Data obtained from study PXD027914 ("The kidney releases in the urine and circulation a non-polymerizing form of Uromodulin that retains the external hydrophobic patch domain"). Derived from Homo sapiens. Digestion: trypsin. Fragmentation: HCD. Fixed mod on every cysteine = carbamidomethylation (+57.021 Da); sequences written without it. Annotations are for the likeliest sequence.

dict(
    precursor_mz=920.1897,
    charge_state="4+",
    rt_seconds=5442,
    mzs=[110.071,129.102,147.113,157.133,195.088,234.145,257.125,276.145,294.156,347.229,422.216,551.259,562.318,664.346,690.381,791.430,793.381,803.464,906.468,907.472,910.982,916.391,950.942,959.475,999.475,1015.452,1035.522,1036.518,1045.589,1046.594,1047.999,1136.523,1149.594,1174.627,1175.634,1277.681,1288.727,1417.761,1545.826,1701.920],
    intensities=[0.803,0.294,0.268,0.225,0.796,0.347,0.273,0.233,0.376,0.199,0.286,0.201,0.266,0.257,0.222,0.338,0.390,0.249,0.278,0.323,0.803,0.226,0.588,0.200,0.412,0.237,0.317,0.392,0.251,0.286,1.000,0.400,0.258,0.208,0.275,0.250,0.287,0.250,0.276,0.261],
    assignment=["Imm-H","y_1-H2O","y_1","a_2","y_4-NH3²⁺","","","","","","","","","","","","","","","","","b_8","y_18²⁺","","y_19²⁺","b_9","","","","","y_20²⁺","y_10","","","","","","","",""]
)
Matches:
* AIDQETEEVQQQLAPPPPGHSAFAPEFQQTDSGK - 0.60
Precursor neutral mass: 3676.730 Da